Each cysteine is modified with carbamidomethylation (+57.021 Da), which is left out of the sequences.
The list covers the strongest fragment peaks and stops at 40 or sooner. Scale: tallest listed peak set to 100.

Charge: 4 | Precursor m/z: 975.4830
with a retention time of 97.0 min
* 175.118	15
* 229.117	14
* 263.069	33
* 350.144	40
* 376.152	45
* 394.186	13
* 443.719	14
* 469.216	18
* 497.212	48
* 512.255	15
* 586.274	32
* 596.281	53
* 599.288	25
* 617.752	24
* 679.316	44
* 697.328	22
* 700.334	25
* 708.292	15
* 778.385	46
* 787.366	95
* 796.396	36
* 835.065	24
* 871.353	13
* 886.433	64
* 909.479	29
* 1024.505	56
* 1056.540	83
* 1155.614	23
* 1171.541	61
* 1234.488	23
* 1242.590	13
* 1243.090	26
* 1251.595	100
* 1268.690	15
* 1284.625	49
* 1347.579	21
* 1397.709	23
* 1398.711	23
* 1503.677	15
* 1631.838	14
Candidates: {"[Gln->pyro-Glu]-QTHFVTVLDM[Oxidation]LLPEGATDHYFTDLVGLVSTSHAER": "99%"}
Elemental formula: C174H264N44O56S
Monoisotopic mass: 3897.8884 Da
Precursor mass error: +3.7 ppm
Share of listed intensity explained: 90%
Bond coverage: 20 of 34
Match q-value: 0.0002
Neutral mass: 3897.903 Da
Residues the ladder does not order: Q1-H3, P13-Y20, F21-D23, G26-L27, H32-E34
Explained peaks: 175.118 [y1], 229.117 [int LD], 263.069 [int DM[Oxidation]], 350.144 [b3], 376.152 [int LDM[Oxidation]], 394.186 [y7++], 443.719 [y8++], 469.216 [a4], 497.212 [b4], 512.255 [y4], 586.274 [b10++], 596.281 [b5], 599.288 [y5], 679.316 [b6-H2O], 697.328 [b6], 700.334 [y6], 778.385 [b7-H2O], 787.366 [y7], 796.396 [b7], 886.433 [y8], 909.479 [b8], 1024.505 [b9], 1056.540 [y10], 1155.614 [y11], 1171.541 [b10], 1242.590 [y23-H2O++], 1243.090 [y23-NH3++], 1251.595 [y23++], 1268.690 [y12], 1284.625 [b11], 1397.709 [b12], 1398.711 [b12 isotope], 1631.838 [y15]

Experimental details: Origin (species): Saccharomyces cerevisiae. Conditions of this sample: strain: BY4742 derivative; material: purified oligosaccharyltransferase complex; genotype: OST3 complex only (ost6 deletion, OST3 overexpression, OST4-1D4 tag); extract: tryptic peptides, EndoH deglycosylated. Protein cleavage by trypsin. MS2 spectra: HCD, acquired on Q Exactive.